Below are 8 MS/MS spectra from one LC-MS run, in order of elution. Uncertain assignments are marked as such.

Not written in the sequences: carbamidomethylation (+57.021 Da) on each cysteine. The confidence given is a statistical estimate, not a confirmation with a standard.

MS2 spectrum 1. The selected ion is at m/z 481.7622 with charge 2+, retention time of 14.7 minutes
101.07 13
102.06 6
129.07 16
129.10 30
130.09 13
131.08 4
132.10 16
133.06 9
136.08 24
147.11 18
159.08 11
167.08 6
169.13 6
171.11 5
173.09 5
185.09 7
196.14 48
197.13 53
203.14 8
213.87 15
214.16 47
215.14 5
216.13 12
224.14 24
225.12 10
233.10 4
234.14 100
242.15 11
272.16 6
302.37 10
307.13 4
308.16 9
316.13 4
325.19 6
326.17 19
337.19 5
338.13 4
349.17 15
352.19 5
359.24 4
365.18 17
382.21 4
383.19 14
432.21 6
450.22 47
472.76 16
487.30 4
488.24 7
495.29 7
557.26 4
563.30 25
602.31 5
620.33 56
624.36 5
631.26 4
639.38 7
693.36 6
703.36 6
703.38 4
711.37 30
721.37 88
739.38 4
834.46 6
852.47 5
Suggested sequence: QITGLTDSK
Conf.: very high, 99%
Mods: none
Molecular formula: C40H71N11O16
Monoisotopic mass: 961.5080 Da
Bond coverage: 8 of 8
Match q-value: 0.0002
From protein: Protein translocase subunit SecD (secD, A0A128WSD9)
Precursor neutral mass: 961.510 Da
Peak annotations:
234.14	y2
721.37	y7
620.33	y6
197.13	internal IT-18
450.22	y4
214.16	a2
129.10	y1-18
711.37	b7-18
563.30	y5
224.14	b2-18
326.17	b3-17
147.11	y1
472.76	parent-18^2
349.17	y3
383.19	b4-17
101.07	a1
130.09	y1-17
216.13	y2-18
159.08	internal TG
242.15	b2
225.12	b2-17
495.29	b5-18
834.46	y8
272.16	internal ITG
432.21	y4-18
703.36	y7-18
325.19	b3-18
215.14	internal IT
171.11	internal GL
602.31	y6-18
382.21	b4-18
131.08	internal TG-28

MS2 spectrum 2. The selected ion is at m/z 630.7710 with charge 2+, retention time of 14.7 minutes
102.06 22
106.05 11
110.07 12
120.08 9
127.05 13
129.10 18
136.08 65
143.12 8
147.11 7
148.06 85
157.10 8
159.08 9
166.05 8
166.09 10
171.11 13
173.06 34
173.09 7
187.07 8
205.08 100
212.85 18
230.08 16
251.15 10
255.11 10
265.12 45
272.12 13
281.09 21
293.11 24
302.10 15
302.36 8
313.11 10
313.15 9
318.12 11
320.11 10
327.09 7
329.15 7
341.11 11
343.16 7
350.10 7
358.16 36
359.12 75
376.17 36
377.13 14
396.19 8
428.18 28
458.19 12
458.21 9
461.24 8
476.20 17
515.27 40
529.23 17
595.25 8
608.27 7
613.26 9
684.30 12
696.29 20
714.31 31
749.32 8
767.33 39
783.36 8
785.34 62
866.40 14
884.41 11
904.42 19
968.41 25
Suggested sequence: YESSWM[+15.9949]ANEK
Conf.: very low, 30%
Precursor neutral mass: 1259.527 Da
Peak annotations:
136.08	imm(Y)
265.12	a2
968.41	y8
293.11	b2
102.06	imm(E)
904.42	y8-64
129.10	y1-18
476.20	y8-17^2
461.24	y4
147.11	y1
608.27	y5

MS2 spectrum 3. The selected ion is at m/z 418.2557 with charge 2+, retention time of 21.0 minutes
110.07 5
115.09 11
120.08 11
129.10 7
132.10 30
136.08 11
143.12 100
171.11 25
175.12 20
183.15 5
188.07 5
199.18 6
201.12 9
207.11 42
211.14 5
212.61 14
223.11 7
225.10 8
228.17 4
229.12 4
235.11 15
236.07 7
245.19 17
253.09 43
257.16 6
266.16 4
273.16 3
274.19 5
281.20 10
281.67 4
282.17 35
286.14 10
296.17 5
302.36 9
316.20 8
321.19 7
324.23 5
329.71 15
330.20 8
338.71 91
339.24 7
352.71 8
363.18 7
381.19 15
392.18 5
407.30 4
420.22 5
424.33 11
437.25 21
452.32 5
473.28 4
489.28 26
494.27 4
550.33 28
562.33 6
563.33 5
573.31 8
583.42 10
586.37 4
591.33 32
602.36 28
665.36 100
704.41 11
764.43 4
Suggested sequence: DHKPIIL
Conf.: high, 85%
Mods: none
Molecular formula: C39H66N10O10
Monoisotopic mass: 834.4963 Da
Bond coverage: 4 of 6
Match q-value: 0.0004
Precursor neutral mass: 834.497 Da
Peak annotations:
253.09	b2
591.33	b5
132.10	y1
245.19	y2
381.19	b3
704.41	b6
583.42	y5
352.71	b6^2
225.10	a2
573.31	b5-18
363.18	b3-18
296.17	b5^2
563.33	a5
110.07	imm(H)

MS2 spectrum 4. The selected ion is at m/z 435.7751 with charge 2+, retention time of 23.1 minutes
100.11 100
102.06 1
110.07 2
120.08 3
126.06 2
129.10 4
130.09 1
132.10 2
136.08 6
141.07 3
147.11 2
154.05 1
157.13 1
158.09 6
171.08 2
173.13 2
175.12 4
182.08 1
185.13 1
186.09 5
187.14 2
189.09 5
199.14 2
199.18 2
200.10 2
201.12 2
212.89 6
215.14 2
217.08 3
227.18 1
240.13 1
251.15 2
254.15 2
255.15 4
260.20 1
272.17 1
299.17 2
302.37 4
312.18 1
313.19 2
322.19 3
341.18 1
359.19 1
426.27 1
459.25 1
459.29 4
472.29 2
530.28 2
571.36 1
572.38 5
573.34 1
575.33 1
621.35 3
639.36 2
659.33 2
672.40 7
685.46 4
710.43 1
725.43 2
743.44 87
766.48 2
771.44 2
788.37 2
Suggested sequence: NALIAQIK
Conf.: moderate, 75%
Precursor neutral mass: 869.536 Da
Peak annotations:
158.09	a2
572.38	y5
186.09	b2
459.29	y4
129.10	y1-18
685.46	y6
299.17	b3
147.11	y1
260.20	y2
130.09	y1-17

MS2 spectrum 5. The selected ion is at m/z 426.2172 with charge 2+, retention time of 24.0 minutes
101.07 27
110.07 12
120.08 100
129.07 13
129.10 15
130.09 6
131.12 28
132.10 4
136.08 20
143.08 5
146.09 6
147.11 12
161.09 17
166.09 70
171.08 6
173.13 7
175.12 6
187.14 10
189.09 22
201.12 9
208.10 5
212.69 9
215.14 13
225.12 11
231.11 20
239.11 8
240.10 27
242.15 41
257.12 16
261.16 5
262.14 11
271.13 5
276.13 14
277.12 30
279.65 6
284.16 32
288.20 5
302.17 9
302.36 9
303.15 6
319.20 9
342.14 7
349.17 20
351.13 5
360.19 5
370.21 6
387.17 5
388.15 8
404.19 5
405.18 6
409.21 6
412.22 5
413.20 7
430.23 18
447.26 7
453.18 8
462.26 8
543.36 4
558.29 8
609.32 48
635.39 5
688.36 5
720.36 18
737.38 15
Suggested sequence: TSLQQQF
Conf.: very high, 98%
Mods: none
Molecular formula: C37H58N10O13
Monoisotopic mass: 850.4185 Da
Bond coverage: 5 of 6
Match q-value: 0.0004
From protein: Shikimate kinase (aroK, Q5ZX01)
Precursor neutral mass: 850.420 Da
Peak annotations:
120.08	imm(F)
166.09	y1
284.16	b3-18
277.12	y2-17
101.07	imm(Q)
189.09	b2
430.23	b4
161.09	a2
276.13	y2-18
302.17	b3
558.29	b5
413.20	b4-17
171.08	b2-18
405.18	y3-17
370.21	internal LQQ
404.19	y3-18
412.22	b4-18

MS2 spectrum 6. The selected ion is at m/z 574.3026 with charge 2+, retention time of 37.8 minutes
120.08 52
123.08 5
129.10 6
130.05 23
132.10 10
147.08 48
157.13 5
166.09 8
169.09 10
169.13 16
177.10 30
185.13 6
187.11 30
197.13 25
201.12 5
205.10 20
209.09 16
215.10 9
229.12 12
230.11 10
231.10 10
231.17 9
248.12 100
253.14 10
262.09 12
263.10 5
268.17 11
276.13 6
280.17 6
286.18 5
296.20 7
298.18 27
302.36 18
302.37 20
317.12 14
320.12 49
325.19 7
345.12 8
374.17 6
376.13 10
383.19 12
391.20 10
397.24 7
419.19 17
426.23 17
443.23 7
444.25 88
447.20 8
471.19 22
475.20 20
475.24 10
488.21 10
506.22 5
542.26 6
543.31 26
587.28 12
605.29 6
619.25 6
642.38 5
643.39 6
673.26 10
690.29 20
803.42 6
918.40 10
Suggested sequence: GFDVSVVPVTQ
Conf.: very high, 99%
Mods: none
Molecular formula: C52H82N12O17
Monoisotopic mass: 1146.5921 Da
Bond coverage: 8 of 10
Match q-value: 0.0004
Precursor neutral mass: 1146.591 Da
Peak annotations:
248.12	y2
444.25	y4
120.08	imm(F)
320.12	b3
147.08	y1
187.11	internal VS
177.10	a2
298.18	internal PVT
543.31	y5
197.13	internal VP
130.05	y1-17
205.10	b2
426.23	y4-18
419.19	b4
169.13	internal VP-28
587.28	b6-18
268.17	internal VSV-18
230.11	y2-18
391.20	a4
231.10	y2-17
488.21	b5-18
215.10	internal DV
296.20	internal VVP
397.24	internal VPVT
280.17	internal PVT-18
605.29	b6
286.18	internal VSV
642.38	y6
506.22	b5
201.12	internal VT
263.10	internal FD

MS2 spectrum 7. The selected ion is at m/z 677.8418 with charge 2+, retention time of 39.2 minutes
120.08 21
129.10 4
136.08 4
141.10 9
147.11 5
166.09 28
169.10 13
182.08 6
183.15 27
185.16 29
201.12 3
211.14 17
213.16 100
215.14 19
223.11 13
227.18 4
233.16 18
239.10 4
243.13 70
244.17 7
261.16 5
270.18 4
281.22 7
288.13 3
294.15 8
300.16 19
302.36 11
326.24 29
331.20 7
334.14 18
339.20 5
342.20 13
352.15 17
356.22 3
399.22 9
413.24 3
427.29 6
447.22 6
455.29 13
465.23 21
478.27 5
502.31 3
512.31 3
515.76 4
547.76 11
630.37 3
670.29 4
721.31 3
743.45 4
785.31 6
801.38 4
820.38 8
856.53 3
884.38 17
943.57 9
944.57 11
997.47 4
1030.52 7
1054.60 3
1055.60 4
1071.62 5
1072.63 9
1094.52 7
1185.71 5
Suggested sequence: IFPIVDNFDM[+15.9949]K
Conf.: high, 90%
Mods: oxidation on M10
Molecular formula: C63H95N13O18S
Monoisotopic mass: 1353.6639 Da
Bond coverage: 7 of 10
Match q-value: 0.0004
Precursor neutral mass: 1353.669 Da
Peak annotations:
120.08	imm(F)
233.16	a2
884.38	y7
547.76	y9^2
820.38	y7-64
294.15	y2
1030.52	y9-64
1094.52	y9
785.31	y6
261.16	b2
147.11	y1
129.10	y1-18
670.29	y5
997.47	y8
515.76	y9-64^2
721.31	y6-64

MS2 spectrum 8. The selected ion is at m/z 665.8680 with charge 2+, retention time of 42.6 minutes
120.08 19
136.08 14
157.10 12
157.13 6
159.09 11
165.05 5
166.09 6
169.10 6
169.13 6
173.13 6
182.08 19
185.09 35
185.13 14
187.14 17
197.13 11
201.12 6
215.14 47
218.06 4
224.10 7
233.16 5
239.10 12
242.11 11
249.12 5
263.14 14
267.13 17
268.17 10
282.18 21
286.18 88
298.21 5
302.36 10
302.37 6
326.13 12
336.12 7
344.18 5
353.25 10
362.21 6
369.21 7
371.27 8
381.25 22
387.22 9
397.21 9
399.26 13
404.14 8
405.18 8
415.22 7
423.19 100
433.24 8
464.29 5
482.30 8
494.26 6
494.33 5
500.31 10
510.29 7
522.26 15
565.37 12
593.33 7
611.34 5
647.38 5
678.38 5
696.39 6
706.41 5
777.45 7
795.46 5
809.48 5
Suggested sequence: LALTEPALVPSGY
Conf.: low, 50%
Could also be: LAITEPALVPSGY, low, 50%
Precursor neutral mass: 1329.721 Da
Peak annotations for the first candidate:
423.19	y4
286.18	internal ALT
381.25	b4-18
282.18	internal PAL
182.08	y1
522.26	y5
136.08	imm(Y)
185.13	b2
399.26	b4
326.13	y3
239.10	y2
242.11	internal PSG
268.17	internal ALT-18
405.18	y4-18
371.27	a4
510.29	b5-18
224.10	internal PSG-18
415.22	internal ALTE
157.13	a2
696.39	b7
678.38	b7-18
298.21	b3
809.48	b8
344.18	internal LTE

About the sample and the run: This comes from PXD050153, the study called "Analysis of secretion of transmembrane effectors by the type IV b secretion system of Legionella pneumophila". The biological material was derived from Legionella pneumophila. Enzymatic digestion was performed using trypsin. Instrument = Q Exactive; fragmentation = HCD.